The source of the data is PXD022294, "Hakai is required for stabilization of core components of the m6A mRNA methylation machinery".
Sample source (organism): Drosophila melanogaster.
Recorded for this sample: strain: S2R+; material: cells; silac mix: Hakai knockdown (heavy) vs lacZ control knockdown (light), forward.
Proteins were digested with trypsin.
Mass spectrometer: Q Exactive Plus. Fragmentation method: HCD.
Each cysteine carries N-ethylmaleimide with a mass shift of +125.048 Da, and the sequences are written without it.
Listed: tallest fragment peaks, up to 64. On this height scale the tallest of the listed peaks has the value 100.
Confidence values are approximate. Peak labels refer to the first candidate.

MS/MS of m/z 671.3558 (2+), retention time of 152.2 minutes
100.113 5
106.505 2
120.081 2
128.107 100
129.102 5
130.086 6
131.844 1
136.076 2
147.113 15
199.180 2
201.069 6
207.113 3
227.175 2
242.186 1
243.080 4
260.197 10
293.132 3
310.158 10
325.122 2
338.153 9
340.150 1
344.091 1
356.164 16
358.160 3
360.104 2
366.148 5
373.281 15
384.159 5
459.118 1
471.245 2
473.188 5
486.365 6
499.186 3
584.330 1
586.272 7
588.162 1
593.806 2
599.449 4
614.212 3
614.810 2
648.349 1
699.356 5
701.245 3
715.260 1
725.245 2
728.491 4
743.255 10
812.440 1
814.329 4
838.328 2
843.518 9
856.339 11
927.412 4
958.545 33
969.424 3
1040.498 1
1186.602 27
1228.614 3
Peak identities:
ion	m/z
a1	128.11
y1-H2O	129.10
y1-NH3	130.09
y1	147.11
int(LI-CO)	199.18
int(LI)	227.18
y2-H2O	242.19
y2	260.20
int(DEL-H2O)	340.15
int(CD)	344.09
a2	356.16
int(DEL)	358.16
int(DDE)	360.10
b2-H2O	366.15
y3	373.28
b2	384.16
int(CDD)	459.12
int(DELI)	471.25
int(DDEL)	473.19
y4	486.37
b3	499.19
int(CDDE)	588.16
y9(2+)	593.81
y5	599.45
b4	614.21
a5	715.26
b5-H2O	725.25
y6	728.49
b5	743.26
b6-H2O	838.33
y7	843.52
b6	856.34
y8	958.55
b7	969.42
y9	1186.60
Candidate: [+42.0106]-ICDDELILIK - 80%
Observed mass: 1340.697 Da